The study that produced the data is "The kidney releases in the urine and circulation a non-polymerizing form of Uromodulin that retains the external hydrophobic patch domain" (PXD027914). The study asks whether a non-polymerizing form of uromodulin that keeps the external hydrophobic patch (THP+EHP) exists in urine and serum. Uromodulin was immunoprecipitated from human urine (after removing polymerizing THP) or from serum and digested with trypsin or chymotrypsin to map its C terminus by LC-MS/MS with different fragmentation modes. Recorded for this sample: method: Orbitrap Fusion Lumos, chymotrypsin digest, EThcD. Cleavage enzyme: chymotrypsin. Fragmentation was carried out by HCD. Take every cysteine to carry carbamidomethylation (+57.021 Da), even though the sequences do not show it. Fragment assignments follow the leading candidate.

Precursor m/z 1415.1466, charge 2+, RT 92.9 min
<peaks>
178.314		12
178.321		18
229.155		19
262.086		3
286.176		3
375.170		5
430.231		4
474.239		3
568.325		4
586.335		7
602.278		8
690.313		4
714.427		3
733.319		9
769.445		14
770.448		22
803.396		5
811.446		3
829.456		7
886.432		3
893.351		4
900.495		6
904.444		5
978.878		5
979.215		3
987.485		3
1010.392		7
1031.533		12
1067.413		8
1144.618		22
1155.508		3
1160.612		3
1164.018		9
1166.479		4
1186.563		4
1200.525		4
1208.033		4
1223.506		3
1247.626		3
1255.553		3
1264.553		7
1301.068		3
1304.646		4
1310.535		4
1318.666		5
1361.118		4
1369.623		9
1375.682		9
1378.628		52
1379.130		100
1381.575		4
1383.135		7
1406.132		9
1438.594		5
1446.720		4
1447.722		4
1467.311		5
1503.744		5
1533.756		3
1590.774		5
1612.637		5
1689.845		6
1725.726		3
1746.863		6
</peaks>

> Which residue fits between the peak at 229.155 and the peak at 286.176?
The difference is 57.021, which corresponds to glycine (G), residue mass 57.021.

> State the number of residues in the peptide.
Residue count: 28.

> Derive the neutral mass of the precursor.
M = (m/z − 1.00728) × 2 = 2828.279 Da.

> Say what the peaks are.
1144.618  b10
229.155  y2
1031.533  b9
1406.132  precursor-H2O++
1375.682  b12
602.278  y7
586.335  b5
1383.135  precursor-CH4SO++
829.456  b7
1746.863  b17
900.495  b8
1503.744  b14
1590.774  b15
1200.525  b23++
430.231  y5
568.325  b5-H2O
1304.646  b11
1301.068  b26++
714.427  b6
286.176  y3
811.446  b7-H2O

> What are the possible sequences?
WGTKIKDAMICAGASGVSSCM[Oxidation]GDSGGPL (0.85); else WGTKIKDAM[Oxidation]ICAGASGVSSCMGDSGGPL (0.05)
The peaks do not settle the modification site.

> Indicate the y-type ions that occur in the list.
y2, y3, y5 and y7.

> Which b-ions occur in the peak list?
b5, b6, b7, b8, b9, b10, b11, b12, b14, b15, b17, b23 and b26.